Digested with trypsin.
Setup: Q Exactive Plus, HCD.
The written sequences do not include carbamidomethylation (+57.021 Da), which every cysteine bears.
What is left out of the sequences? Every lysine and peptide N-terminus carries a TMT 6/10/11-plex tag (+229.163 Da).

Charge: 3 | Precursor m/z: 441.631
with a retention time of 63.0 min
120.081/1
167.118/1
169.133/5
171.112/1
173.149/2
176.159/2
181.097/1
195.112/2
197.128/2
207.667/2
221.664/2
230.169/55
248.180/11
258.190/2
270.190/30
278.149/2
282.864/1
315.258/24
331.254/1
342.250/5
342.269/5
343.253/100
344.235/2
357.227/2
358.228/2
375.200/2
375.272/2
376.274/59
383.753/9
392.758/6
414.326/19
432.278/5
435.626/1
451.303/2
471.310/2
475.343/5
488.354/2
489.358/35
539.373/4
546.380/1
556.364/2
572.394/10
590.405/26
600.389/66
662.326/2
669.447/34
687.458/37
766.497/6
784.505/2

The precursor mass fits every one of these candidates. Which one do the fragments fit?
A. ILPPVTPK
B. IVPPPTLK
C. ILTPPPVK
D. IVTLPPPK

Option B: IVPPPTLK. The matched b and y ions number 2 for A, 9 for B, 7 for C and 2 for D.

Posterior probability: 99%
Fragment assignments: b1 at 343.253, y1 at 376.274, intact tag at 230.169, y4 at 687.458, y2 at 489.358, y4-H2O at 669.447, y3 at 590.405, a1 at 315.258, a2 at 414.326, y3-H2O at 572.394, y5-H2O(2+) at 383.753, y5-H2O at 766.497, y5(2+) at 392.758, internal VP-CO at 169.133, y6-H2O(2+) at 432.278, b3 at 539.373, internal PP at 195.112, y4(2+) at 344.235, y5 at 784.505, internal VP at 197.128, precursor-H2O(3+) at 435.626, internal PP-CO at 167.118